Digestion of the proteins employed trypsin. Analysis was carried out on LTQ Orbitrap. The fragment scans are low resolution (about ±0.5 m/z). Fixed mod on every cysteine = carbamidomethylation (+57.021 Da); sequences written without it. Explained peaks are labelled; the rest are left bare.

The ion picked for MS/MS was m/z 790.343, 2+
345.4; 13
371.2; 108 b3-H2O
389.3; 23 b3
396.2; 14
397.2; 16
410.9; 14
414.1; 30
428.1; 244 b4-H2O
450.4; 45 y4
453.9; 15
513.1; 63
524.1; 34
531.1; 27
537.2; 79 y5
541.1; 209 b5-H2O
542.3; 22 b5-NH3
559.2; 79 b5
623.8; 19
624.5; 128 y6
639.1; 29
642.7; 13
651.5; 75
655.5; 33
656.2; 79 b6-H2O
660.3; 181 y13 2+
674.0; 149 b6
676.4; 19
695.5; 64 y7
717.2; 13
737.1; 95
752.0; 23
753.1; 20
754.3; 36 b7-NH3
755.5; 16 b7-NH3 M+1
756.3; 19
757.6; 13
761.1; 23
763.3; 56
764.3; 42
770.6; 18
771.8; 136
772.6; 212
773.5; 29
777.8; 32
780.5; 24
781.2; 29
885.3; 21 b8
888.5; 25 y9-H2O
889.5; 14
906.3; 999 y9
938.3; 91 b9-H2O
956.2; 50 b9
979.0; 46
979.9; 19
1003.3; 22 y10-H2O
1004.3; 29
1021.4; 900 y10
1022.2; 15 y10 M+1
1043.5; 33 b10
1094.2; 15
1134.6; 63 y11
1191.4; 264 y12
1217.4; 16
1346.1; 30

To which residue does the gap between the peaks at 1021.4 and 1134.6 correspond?
Measured gap 113.2 versus residue mass 113.1: a match to leucine or isoleucine (L/I).

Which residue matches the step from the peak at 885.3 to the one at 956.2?
Peak-to-peak difference 70.9; matches alanine (A), residue mass 71.0.

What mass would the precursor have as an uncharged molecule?
The value is 1578.671 Da, the product of (m/z − 1.00728) and 2.

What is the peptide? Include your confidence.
{"EMQGLDPNASSSESK": "99%"}

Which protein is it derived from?
Os06g0219600 protein (Os06g0219600, Q67X81), residues 62 to 76.

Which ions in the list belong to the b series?
b3, b5, b6, b8, b9 and b10.

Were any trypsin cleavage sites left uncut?
Missed sites: 0.

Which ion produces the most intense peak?
The peak at m/z 906.3 is y9: the last 9 residues (PNASSSESK), charge 1+.